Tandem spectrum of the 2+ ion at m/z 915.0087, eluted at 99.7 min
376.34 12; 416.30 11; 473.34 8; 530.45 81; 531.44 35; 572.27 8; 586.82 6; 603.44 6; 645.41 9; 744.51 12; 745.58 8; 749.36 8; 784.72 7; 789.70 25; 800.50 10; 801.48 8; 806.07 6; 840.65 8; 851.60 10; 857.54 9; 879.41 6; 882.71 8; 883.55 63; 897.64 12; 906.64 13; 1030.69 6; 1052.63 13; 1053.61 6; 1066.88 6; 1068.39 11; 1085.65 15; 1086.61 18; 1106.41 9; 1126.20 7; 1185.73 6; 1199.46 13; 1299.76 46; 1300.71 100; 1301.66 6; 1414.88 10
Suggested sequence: (+229.16)-ADGVVEGIDVN(+0.98)GPK(+229.16)
Assignment confidence: very strong
Calculated monoisotopic mass: 1827.9984 Da; Precursor mass error: +2.4 ppm; Bonds covered: 8 of 13; Taxon: Homo sapiens; Order not shown by the fragments: A1-D2, G3-V4, V5-E6, I8-D9, G12-P13
Peak annotations:
y1+: 376.34
b2+: 416.30
b3+ or y2+: 473.34
y3+: 530.45
y3+ 13C: 531.44
b4+: 572.27
y4+: 645.41
y5+: 744.51
b6+: 800.50
b7+: 857.54
b9+: 1085.65
b11+: 1299.76

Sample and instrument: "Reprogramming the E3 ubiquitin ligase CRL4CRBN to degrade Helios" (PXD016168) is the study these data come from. This one is from Homo sapiens. The sample: run type: fraction series; strain: Jurkat; material: cells; health: T-cell acute lymphoblastic leukemia cell line; time: 4 hours; tmt channels: vehicle (DMSO) x3, ALV1 1 µM, ALV2 1 µM; fraction: 20. enzyme=trypsin. Fragmentation was carried out by CID, with Orbitrap Fusion Lumos as the instrument. Fragment masses are of low resolution, good to about 0.5 m/z.